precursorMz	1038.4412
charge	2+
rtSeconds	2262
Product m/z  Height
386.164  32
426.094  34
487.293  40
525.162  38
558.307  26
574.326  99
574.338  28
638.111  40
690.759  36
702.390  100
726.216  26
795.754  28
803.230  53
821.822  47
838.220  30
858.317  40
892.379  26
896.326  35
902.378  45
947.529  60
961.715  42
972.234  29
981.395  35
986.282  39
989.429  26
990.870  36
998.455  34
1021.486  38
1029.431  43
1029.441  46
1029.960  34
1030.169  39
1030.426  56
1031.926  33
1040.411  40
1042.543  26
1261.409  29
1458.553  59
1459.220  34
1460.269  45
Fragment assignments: 386.16 -> b3; 487.29 -> y4; 574.33 -> y5; 702.39 -> y6; 989.43 -> p-H3PO4(2+); 1029.43 -> p-H2O(2+); 1261.41 -> b9
Likeliest peptide: QEQEDY(+79.97)QEMLQSLAQR
Confidence: moderate
Close rivals: n/a

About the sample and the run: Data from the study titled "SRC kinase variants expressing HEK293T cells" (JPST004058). The biological material was derived from Homo sapiens. Conditions of this sample: strain: HEK293T; material: cell lysate; extract: TiO2 phosphopeptide enrichment. Digestion was done with trypsin.